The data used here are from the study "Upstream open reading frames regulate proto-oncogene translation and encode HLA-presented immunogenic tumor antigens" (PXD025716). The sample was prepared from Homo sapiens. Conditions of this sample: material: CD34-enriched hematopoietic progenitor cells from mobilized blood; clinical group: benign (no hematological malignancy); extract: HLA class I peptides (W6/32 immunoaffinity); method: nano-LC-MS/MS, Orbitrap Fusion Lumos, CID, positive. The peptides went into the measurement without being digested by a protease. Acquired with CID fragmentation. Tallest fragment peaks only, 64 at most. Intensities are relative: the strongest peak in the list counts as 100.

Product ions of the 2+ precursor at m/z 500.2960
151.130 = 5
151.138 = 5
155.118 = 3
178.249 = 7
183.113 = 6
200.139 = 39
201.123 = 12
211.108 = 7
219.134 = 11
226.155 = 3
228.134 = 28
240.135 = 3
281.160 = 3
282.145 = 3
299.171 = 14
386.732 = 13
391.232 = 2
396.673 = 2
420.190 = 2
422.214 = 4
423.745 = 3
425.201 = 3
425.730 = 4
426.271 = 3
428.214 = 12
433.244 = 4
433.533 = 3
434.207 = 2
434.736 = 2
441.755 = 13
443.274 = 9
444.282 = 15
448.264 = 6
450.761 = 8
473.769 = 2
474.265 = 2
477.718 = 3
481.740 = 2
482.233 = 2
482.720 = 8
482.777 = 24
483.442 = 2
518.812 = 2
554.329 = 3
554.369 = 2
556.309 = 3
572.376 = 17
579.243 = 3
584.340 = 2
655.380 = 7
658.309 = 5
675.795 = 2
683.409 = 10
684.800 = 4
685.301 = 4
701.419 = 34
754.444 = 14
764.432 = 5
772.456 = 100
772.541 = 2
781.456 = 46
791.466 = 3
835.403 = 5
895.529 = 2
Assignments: 219.134 [y2+ +TV], 444.282 [y4+ +PK], 572.376 [y5+ +K], 701.419 [y6+ +E], 772.456 [y7+ +A], 386.732 [y7++], 443.274 [y8++ +L], 228.134 [b2+ +NL], 299.171 [b3+ +A], 428.214 [b4+ +E], 556.309 [b5+ +K], 781.456 [b7+ +PK], 391.232 [b7++], 441.755 [b8++ +T], 201.123 [y2-H2O+], 426.271 [y4-H2O+], 554.369 [y5-H2O+], 683.409 [y6-H2O+], 754.444 [y7-H2O+], 211.108 [b2-NH3+], 281.160 [b3-H2O+], 282.145 [b3-NH3+], 764.432 [b7-NH3+], 433.244 [b8-NH3++], 200.139 [a2+], 226.155 [internal-KP]
Potential peptides:
* NLAEKPKTV (0.99)
Elemental formula: C44H78N12O14; Precursor error: +1.4 ppm; Matched intensity: 73%; Bonds covered: 7 of 8; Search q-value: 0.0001; Protein: Proteasome adapter and scaffold protein ECM29 (ECPAS, Q5VYK3)